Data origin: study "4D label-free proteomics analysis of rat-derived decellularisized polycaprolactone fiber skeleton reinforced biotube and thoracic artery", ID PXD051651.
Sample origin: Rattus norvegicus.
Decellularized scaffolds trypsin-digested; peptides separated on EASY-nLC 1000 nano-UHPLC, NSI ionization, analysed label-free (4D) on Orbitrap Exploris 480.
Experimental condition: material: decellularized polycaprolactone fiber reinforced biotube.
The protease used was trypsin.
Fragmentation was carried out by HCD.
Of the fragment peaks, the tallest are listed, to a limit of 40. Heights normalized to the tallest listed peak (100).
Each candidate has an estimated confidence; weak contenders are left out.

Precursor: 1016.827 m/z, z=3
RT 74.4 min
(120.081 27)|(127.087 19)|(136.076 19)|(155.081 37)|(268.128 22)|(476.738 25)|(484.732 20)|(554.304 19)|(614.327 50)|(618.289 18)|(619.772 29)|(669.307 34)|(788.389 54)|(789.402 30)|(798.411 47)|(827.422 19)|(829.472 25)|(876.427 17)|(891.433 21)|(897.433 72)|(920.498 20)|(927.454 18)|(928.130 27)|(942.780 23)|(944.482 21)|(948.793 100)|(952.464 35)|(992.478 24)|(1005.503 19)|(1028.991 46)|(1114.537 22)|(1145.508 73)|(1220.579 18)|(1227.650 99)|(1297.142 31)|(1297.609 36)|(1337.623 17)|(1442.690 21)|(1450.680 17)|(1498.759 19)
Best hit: GFPGPPGPDGLP(+15.99)GSM(+15.99)GPP(+15.99)GTPSVDHGFLVTR
Reliability: 35%
Close rivals: nothing close
Annotated peaks: 948.79 is y(29)+++; 1227.65 is y(11); 614.33 is y(11)++; 798.41 is y(15)++; 1028.99 is y(20)++; 1297.14 is y(26)++; 789.40 is y(15)-H2O++; 120.08 is immonium F; 829.47 is y(7); 992.48 is b(11); 268.13 is internal GPP(+15.99); 891.43 is y(17)-H2O++; 944.48 is y(8); 1498.76 is y(14); 927.45 is y(8)-NH3; 1337.62 is b(28)++